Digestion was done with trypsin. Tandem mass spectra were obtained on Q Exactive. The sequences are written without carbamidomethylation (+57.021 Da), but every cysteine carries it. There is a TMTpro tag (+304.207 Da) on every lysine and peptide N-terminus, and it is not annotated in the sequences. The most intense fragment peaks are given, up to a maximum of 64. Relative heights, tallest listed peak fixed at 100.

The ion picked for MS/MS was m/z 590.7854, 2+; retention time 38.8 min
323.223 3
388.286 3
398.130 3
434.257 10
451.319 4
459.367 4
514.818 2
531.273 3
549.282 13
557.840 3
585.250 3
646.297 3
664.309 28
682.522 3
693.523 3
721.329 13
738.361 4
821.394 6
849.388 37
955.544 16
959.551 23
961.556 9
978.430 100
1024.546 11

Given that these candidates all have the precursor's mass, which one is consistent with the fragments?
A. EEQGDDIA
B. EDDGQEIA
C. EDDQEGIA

Select B (EDDGQEIA). b and y ions matched in the spectrum: 2 for A, 6 for B and 4 for C.

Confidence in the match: 99%
Peak identities: 434.257 b1, 549.282 b2, 664.309 b3, 721.329 b4, 849.388 b5, 978.430 b6, 531.273 b2-H2O, 646.297 b3-H2O, 821.394 a5